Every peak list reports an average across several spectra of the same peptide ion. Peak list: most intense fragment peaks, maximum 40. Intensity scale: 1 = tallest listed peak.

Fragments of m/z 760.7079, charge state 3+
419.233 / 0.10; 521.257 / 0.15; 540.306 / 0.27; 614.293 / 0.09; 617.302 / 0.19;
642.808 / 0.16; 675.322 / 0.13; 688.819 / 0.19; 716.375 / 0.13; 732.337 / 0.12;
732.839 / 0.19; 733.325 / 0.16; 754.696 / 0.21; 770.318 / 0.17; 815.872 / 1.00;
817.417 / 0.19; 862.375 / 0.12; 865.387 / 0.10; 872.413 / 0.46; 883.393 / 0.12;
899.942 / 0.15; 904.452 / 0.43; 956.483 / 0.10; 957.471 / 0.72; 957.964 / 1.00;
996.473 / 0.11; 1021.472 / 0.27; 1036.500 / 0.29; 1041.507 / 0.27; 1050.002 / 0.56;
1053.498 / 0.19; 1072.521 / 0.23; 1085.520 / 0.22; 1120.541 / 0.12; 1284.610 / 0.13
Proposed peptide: HAC[Carbamidomethyl]ISNSIIGWHSTVGQWAR
Probability: 99%
Runners-up: n/a
Modifications: carbamidomethylation on C3
Molecular formula: C100H150N32O28S
Intensity explained: 41%
Backbone bonds with an ion: 12 of 19
Order taken from the database: H1-A2, S5-S7, G16-R20
Fragment assignments:
mz,ion
617.302,y5
716.375,y6
817.417,y7
904.452,y8
1041.507,y9
521.257,y9^2+
614.293,y10^2+
1284.610,y11
642.808,y11^2+
899.942,y16^2+
956.483,y17^2+
1036.500,y18^2+
770.318,b7
883.393,b8
996.473,b9
1053.498,b10
688.819,b12^2+
732.337,b13^2+
865.387,b8-H2O
754.696,p-H2O^3+
732.839,b13^2+ isotope

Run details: The sample was obtained from Zea mays. The fragments were produced by CID.